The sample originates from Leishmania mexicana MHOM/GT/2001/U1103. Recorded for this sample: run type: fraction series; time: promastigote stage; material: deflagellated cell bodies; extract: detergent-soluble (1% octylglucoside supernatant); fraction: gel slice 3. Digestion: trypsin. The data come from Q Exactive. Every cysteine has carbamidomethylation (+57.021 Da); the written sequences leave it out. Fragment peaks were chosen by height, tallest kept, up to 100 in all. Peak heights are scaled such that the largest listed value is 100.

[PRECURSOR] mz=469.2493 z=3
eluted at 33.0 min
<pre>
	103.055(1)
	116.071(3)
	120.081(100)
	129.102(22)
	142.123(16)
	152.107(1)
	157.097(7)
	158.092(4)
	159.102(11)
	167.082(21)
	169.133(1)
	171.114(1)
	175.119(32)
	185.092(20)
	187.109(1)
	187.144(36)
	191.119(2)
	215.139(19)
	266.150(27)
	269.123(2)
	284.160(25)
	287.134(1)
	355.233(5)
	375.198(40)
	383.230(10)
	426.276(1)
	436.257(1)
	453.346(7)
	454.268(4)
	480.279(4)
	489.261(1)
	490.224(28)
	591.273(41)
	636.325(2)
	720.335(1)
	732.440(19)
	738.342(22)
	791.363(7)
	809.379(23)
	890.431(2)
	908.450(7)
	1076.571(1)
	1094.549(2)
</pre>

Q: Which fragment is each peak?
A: 175.119 y1 +R | 375.198 y3 +AE | 490.224 y4 +D | 591.273 y5 +T | 738.342 y6 +F | 809.379 y7 +A | 908.450 y8 +V | 1094.549 y10 +SV | 215.139 b2 +IT | 158.092 y1-NH3 | 287.134 y2-NH3 | 720.335 y6-H2O | 791.363 y7-H2O | 890.431 y8-H2O | 480.279 b5-H2O | 187.144 a2 | 157.097 int. PS-CO | 167.082 int. PS-H2O | 171.114 int. VA | 185.092 int. PS | 187.109 int. SV | 266.150 int. PSV-H2O | 284.160 int. PSV | 383.230 int. PSVV | 454.268 int. PSVVA | 120.081 imm. F

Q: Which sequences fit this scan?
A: ITPSVVAFTDAER (prob. 99%)

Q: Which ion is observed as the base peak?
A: Assignment for m/z 120.081: imm. F, i.e. the immonium ion of phenylalanine.